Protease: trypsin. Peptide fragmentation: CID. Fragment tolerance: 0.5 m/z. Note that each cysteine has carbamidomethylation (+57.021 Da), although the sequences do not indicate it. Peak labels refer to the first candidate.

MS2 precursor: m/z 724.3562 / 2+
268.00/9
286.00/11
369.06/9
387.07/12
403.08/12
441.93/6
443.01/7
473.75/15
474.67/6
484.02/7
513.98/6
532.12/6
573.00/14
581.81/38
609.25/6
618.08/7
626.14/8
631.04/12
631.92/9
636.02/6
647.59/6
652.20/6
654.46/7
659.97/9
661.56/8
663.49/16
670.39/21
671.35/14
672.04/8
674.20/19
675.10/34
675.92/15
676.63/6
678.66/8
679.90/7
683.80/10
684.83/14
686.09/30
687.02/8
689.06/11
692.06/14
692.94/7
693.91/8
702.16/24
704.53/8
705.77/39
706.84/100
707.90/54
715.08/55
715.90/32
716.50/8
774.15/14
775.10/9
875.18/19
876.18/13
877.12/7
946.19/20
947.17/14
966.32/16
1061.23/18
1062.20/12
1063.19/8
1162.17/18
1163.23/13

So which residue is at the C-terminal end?
Lysine (K)

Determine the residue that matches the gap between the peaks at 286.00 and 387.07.
The step is 101.07; threonine (T) has residue mass 101.05 and matches it.

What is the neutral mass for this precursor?
The neutral mass is 1446.698 Da, from (m/z − 1.00728) × 2.

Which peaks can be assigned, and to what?
- 715.08: prec-H2O++
- 581.81: y11++
- 675.10: y13++
- 946.19: y9+
- 674.20: b7+
- 875.18: y8+
- 1061.23: y10+
- 473.75: y9++
- 573.00: b6+
- 947.17: y9+ isotope
- 774.15: y7+
- 876.18: y8+ isotope
- 387.07: b4+
- 403.08: y4+
- 631.04: y12++
- 1062.20: y10+ isotope
- 286.00: b3+
- 775.10: y7+ isotope
- 484.02: b5-H2O+
- 513.98: y5-H2O+
- 532.12: y5+

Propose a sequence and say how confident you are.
{"(ac)-GSVTDATNQEAGKK": "99%"}

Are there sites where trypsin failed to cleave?
1 altogether: after K13.

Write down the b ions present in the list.
b3, b4, b6 and b7.

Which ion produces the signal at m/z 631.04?
m/z 631.04 represents y12++, namely the last 12 residues (VTDATNQEAGKK), charge 2+.